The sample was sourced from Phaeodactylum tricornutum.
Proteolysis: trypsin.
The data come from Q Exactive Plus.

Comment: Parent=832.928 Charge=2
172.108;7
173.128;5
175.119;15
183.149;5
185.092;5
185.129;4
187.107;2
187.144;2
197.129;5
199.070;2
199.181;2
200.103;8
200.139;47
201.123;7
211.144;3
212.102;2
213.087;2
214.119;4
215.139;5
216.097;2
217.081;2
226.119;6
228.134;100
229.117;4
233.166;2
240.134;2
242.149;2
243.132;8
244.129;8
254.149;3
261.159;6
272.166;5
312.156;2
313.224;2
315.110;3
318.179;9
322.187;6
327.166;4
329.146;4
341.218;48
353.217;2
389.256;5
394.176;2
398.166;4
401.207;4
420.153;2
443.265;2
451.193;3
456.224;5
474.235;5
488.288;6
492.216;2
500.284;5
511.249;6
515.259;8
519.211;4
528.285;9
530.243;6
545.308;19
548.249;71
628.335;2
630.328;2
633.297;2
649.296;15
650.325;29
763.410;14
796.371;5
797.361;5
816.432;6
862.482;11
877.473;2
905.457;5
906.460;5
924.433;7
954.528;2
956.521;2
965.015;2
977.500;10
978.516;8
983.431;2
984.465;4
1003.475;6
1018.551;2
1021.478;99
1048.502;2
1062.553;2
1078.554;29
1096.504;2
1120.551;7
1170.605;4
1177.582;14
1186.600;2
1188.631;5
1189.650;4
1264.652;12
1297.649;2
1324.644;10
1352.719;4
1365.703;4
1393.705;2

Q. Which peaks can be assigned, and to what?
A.
- 175.119: y1
- 650.325: y6
- 763.410: y7
- 862.482: y8
- 977.500: y9
- 1078.554: y10
- 1264.652: y12
- 1393.705: y13
- 272.166: b3
- 401.207: b4
- 633.297: y6-17
- 254.149: b3-18

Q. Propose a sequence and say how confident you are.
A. SALESVTDVLPSGFSR
Estimated confidence: almost certain

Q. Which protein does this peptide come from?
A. VPS9 domain-containing protein (PTTT1_LOCUS26865, A0A8J9SAQ3), residues 522 to 537.